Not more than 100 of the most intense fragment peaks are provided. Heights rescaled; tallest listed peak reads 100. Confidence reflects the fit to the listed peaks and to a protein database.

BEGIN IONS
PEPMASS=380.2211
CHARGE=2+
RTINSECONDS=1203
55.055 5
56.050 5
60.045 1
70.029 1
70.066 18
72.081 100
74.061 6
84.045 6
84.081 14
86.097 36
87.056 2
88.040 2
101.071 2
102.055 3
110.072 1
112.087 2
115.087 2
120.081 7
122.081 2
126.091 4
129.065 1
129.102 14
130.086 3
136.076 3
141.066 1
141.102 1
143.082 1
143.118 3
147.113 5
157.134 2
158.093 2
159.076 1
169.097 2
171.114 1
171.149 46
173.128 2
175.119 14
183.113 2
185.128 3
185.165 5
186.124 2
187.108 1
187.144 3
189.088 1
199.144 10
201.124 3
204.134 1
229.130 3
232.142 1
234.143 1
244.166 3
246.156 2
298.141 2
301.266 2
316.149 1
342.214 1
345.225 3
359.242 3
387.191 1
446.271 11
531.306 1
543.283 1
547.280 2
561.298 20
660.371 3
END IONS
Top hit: VVDSLAR
Probability correct: 0.99
Other candidates: none in contention
Formula: C32H58N10O11
Calculated mass: 758.4287 Da
Error: -1.3 ppm
Matched intensity: 66%
Bonds covered: 6 of 6
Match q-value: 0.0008
Precursor neutral mass: 758.428 Da
Residues the ladder does not order: none
Peak assignments: 60.045 imm(S); 72.081 imm(V); 86.097 imm(L/I); 88.040 imm(D); 112.087 imm(R-NH3); 157.134 int LA-CO; 158.093 y1-NH3; 171.149 a2; 173.128 int SL-CO; 175.119 y1; 183.113 int SL-H2O; 185.128 int LA; 199.144 b2; 201.124 int SL; 229.130 y2-NH3; 246.156 y2; 298.141 int DSL-H2O; 316.149 int DSL; 342.214 y3-NH3; 359.242 y3; 446.271 y4; 543.283 y5-H2O; 561.298 y5; 660.371 y6

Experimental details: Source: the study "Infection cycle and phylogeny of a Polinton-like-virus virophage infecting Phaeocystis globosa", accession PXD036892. Experimental condition: method: Q Exactive HF. Digested with trypsin. Fragmented by HCD.